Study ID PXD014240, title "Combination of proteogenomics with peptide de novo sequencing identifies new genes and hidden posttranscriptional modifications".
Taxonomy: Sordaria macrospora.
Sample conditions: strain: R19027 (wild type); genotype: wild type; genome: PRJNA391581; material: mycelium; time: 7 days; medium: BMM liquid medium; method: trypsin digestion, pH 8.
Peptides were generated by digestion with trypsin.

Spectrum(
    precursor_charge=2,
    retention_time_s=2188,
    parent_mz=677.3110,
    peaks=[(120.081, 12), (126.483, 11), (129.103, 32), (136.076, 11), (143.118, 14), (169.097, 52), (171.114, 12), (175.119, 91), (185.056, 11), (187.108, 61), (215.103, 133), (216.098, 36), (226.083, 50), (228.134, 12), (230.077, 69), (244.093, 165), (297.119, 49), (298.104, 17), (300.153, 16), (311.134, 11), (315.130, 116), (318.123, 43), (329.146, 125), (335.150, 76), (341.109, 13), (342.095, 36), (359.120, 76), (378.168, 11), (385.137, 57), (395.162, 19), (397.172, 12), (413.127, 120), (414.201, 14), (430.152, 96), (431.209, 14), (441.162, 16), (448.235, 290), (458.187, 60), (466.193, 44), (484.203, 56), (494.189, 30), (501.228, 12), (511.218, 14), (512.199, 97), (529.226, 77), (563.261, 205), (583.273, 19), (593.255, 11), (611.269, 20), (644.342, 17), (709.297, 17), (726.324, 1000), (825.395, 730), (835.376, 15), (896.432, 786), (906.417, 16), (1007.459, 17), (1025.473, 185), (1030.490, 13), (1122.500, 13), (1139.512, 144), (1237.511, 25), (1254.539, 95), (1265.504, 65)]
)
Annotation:
m/z 175.12: y1 +R
m/z 335.15: y2 +C[+57.0215]
m/z 448.24: y3 +I
m/z 563.26: y4 +D
m/z 726.32: y5 +Y
m/z 825.40: y6 +V
m/z 896.43: y7 +A
m/z 1025.47: y8 +E
m/z 1139.51: y9 +N
m/z 1254.54: y10 +D
m/z 215.10: b2 +VD
m/z 329.15: b3 +N
m/z 458.19: b4 +E
m/z 529.23: b5 +A
m/z 318.12: y2-17
m/z 431.21: y3-17
m/z 709.30: y5-17
m/z 1007.46: y8-18
m/z 1237.51: y10-17
m/z 311.13: b3-18
m/z 441.16: b4-17
m/z 511.22: b5-18
m/z 512.20: b5-17
m/z 611.27: b6-17
m/z 187.11: a2
m/z 501.23: a5
m/z 143.12: int AV-28
m/z 171.11: int AV
m/z 216.10: int NE-28
m/z 226.08: int NE-18
m/z 230.08: int DN
m/z 244.09: int NE
m/z 297.12: int NEA-18
m/z 300.15: int EAV
m/z 315.13: int NEA
m/z 341.11: int DNE-18
m/z 359.12: int DNE
m/z 378.17: int VYD
m/z 414.20: int NEAV
m/z 136.08: immonium Y
Leading candidate: VDNEAVYDIC[+57.0215]R (99%)
Chemical formula: C56H88N16O21S
Theoretical neutral mass: 1352.6031 Da
Bond coverage: 10 of 10
Neutral mass: 1352.607 Da
Specificity: one end was not made by the enzyme
Residues the ladder does not order: none